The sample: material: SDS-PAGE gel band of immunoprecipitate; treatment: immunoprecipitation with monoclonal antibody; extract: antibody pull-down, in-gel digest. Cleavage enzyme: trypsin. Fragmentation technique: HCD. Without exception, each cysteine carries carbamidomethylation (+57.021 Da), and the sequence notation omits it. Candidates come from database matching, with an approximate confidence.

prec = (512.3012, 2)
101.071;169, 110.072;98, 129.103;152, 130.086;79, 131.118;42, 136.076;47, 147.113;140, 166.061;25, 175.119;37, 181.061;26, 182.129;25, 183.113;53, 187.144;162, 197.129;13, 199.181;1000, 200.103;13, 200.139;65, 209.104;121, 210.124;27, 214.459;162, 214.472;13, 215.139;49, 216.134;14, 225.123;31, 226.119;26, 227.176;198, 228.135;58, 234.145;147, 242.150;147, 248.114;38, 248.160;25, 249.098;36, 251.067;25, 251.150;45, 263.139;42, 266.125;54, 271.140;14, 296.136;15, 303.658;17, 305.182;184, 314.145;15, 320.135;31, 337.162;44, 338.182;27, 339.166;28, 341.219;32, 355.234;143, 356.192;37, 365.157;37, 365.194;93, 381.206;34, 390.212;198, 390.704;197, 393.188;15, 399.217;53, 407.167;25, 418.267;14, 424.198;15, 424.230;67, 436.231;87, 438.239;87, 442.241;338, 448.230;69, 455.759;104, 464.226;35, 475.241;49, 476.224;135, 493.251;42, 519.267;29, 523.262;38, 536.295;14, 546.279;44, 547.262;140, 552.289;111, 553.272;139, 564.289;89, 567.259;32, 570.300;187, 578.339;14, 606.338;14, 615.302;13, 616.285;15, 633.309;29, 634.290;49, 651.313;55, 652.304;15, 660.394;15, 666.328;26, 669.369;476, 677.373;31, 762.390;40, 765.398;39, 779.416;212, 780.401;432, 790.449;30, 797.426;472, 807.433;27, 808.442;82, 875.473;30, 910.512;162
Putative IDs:
1) HAGINALISK - 90%
Formula: C45H78N14O13
Error: +0.6 ppm
Intensity explained: 16%
Bonds covered: 7 of 9
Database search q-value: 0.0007
Protein: Endoglucanase (B8A3N2)
Position in protein: 285-294
Peak identities: 110.072 [imm H] | 129.103 [y1-H2O] | 130.086 [y1-NH3] | 147.113 [y1] | 209.104 [b2] | 216.134 [y2-H2O] | 234.145 [y2] | 248.114 [b3-H2O] | 266.125 [b3] | 475.241 [b5-H2O] | 476.224 [b5-NH3] | 493.251 [b5] | 536.295 [a6] | 546.279 [b6-H2O] | 547.262 [b6-NH3] | 564.289 [b6] | 677.373 [b7]